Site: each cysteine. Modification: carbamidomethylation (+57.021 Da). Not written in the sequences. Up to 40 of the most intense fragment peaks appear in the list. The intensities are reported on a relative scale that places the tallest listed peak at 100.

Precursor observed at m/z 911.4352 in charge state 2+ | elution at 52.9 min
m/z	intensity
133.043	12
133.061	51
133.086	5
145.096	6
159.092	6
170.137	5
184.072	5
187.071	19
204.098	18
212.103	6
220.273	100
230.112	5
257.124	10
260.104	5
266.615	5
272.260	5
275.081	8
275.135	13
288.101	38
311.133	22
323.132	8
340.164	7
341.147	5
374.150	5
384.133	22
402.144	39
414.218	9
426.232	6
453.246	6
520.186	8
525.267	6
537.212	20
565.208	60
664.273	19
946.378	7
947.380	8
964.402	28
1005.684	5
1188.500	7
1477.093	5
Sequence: (fo)-VCNYVNWIQQTIAAN - 90%
Chemical formula: C80H120N22O25S
Monoisotopic mass: 1820.8516 Da
Error: +2.3 ppm
Matched intensity: 65%
Cleavages seen: 8 of 14
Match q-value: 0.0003
Protein's organism: Sus scrofa
Explained peaks: 133.061 = y1 | 204.098 = y2 | 275.135 = y3 | 288.101 = b2 | 402.144 = b3 | 565.208 = b4 | 664.273 = b5 | 964.402 = b7 | 187.071 = y2-17 | 257.124 = y3-18 | 384.133 = b3-18 | 946.378 = b7-18 | 947.380 = b7-17 | 1188.500 = b9-17 | 260.104 = a2 | 374.150 = a3 | 537.212 = a4 | 212.103 = internal-QT-18 | 230.112 = internal-QT | 275.081 = internal-CN | 133.043 = C(cam) immonium | 159.092 = W immonium

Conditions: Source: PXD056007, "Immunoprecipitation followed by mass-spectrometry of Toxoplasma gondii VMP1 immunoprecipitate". This one is from Toxoplasma gondii RH. Recorded for this sample: strain: RH TIR1; material: tachyzoites grown in human foreskin fibroblasts; genotype: VMP1 auxin-inducible degron, HA-tagged; treatment: no auxin (IAA); time: 48 h post-infection; extract: anti-HA immunoprecipitate. The proteins underwent trypsin digestion. Mass spectrometer Q Exactive HF, fragmentation HCD.